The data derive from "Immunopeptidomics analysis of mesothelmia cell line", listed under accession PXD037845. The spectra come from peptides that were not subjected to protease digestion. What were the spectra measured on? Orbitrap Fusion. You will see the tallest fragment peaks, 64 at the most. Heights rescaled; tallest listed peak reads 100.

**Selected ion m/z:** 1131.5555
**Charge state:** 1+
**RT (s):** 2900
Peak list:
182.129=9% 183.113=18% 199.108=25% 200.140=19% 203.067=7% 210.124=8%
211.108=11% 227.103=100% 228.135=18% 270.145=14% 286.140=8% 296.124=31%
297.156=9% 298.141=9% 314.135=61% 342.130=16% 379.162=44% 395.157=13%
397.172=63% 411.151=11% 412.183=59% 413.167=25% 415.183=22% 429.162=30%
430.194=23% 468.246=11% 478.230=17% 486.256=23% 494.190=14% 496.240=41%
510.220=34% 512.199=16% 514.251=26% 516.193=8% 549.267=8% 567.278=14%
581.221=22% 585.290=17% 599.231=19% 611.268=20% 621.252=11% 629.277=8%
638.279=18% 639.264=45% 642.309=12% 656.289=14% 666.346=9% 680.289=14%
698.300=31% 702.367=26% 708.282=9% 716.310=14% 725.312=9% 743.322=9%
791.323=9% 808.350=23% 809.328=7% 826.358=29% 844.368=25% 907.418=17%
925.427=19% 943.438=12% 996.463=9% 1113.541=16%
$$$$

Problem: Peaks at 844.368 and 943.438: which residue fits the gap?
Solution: The observed gap, 99.070, agrees with the residue mass of valine (V), 99.068.

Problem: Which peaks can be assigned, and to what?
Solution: a2 (200.140); b2 (228.135); PES-H2O internal (296.124); PES internal (314.135); DPE internal (342.130); PEST internal (415.183); SDPE internal (429.162); b4 (430.194); b5-NH3 (510.220); PESTV internal (514.251); PESTVA internal (585.290); b6-H2O (638.279); b6-NH3 (639.264); b6 (656.289); y7 (702.367); b7-H2O (725.312); b7 (743.322); b8-H2O (826.358); b8 (844.368); b9-H2O (925.427); b9 (943.438); b10-H2O (996.463); precursor-H2O (1113.541)

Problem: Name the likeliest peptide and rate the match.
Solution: QVSDPESTVAV - confident, 99%

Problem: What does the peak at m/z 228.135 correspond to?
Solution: Ion: b2. m/z: 228.135. Corresponds to the first 2 residues (QV), charge 1+.